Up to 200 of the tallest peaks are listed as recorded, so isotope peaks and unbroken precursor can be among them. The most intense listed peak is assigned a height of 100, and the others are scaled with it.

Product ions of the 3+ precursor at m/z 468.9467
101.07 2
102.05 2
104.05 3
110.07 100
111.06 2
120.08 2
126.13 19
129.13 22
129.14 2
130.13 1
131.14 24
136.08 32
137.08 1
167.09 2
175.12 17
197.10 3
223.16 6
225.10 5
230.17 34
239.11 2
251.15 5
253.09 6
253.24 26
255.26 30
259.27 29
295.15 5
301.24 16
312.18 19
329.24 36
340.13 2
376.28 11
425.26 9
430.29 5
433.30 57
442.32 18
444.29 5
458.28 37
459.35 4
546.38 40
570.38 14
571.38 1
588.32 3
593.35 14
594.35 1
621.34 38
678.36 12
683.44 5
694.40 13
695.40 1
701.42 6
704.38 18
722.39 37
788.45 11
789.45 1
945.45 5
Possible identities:
1. [TMT6plex]-VEYTHLGK[TMT6plex], 0.99
Monoisotopic mass: 1403.8178 Da
Share of listed intensity explained: 71%
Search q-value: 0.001
Protein match: NADP-dependent oxidoreductase domain-containing protein (MGAL_10B063621, A0A8B6GN13)
Protein's organism: Mytilus galloprovincialis
Neutral mass: 1403.818 Da
Order taken from the database: none
What each peak is: imm(E) 102.05; imm(H) 110.07; reporter ion 126.13; reporter ion 129.13; reporter ion 129.14; reporter ion 130.13; reporter ion 131.14; imm(Y) 136.08; imm(Y)+i 137.08; internal HL-CO 223.16; intact tag 230.17; internal TH 239.11; internal HL 251.15; a1 301.24; b1 329.24; y1 376.28; a2 430.29; y2 433.30; b2 458.28; y3 546.38; a3 593.35; a3+i 594.35; b3 621.34; y4 683.44; a4 694.40; a4+i 695.40; b4-H2O 704.38; b4 722.39
Another precursor seems to contribute: [TMT6plex]-VLQMSHDQNYLHR [z=4] - y1 175.12; y2 312.18; y3 425.26; b2 442.32; b3 570.38; y4 588.32; b4 701.42; b5 788.45; y7 945.45

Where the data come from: The origin of the sample is Mytilus galloprovincialis. Sample conditions: run type: fraction series; material: gills; mixed conditions: control, solvent control (acetone) and TDCPP 10 µg/L at 7 and 28 days; extract: high pH reversed-phase peptide fraction; fraction: fraction 5. Enzyme used for proteolysis: trypsin. Mass spectrometer used: LTQ Orbitrap Elite.